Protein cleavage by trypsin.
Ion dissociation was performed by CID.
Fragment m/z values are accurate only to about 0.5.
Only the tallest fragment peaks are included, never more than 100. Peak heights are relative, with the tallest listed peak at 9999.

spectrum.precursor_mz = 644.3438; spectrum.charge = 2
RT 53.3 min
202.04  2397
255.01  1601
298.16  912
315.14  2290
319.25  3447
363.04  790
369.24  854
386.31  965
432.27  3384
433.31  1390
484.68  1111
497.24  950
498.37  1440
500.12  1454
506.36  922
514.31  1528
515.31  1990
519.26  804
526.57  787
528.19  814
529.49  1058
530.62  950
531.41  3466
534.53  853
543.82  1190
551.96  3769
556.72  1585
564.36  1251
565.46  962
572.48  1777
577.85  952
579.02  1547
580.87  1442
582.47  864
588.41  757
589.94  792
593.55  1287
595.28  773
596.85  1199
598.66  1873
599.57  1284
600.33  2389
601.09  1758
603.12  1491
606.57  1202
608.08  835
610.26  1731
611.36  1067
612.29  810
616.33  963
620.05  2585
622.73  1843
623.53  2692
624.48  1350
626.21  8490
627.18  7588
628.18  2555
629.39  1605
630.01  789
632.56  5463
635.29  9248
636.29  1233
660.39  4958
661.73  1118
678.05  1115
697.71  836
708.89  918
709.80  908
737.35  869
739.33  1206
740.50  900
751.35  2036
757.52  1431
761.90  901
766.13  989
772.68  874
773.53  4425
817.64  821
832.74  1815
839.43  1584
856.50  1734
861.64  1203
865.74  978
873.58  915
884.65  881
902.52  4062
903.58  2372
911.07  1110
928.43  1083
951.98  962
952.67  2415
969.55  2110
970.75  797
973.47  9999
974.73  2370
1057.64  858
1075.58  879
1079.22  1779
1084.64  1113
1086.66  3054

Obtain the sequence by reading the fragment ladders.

Precursor record: m/z 644.3438 | charge 2+ | neutral mass 1286.673 Da.

Series: y; read from: C-terminus; start: water plus a proton (19.018):
y(n) 319.25: +300.23 = a gap that could be H + Y, or N + W
y(n) 432.27: +113.02 = L/I
y(n) 531.41: +99.14 = V
y(n) 660.39: +128.98 = E
y(n) 773.53: +113.14 = L/I
y(n) 902.52: +128.99 = E
y(n) 973.47: +70.95 = A
y(n) 1086.66: +113.19 = L/I
From the final y ion to the whole peptide (MH+): 201.02 = a gap that could be N + S

In the b series, reading runs from the N-terminus and begins at a proton (1.007):
b2 202.04: +201.03 = a gap that could be N + S
b3 315.14: +113.10 = L/I
b4 386.31: +71.17 = A
b5 515.31: +129.00 = E
b7 757.52: +242.21 = a gap that could be E + L/I, or K/Q + N
b8 856.50: +98.98 = V
b9 969.55: +113.05 = L/I
b10 1084.64: +115.09 = D
Between the last b ion and the whole peptide (MH+ - H2O): 185.03 = a gap that could be A + N, or G + K/Q

These steps get as far as [201.03 Da]LAELEVLD[185.03 Da], leaving the gaps open. Mass does not tell L from I, so L stands for either.

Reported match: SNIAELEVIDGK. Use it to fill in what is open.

The gap of 201.03 is SN, calculated 201.075.
The gap of 185.03 is GK, calculated 185.116.
The peptide's calculated mass is 1286.672 Da.

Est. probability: 99%
What each peak is: 319.25 is y3, 432.27 is y4, 531.41 is y5, 660.39 is y6, 773.53 is y7, 902.52 is y8, 973.47 is y9, 1086.66 is y10, 202.04 is b2, 315.14 is b3, 386.31 is b4, 515.31 is b5, 757.52 is b7, 856.50 is b8, 969.55 is b9, 1084.64 is b10, 298.16 is b3-17, 369.24 is b4-17, 497.24 is b5-18, 498.37 is b5-17, 610.26 is b6-18, 739.33 is b7-18, 839.43 is b8-17, 635.29 is precursor-18^2+, 903.58 is y8 M+1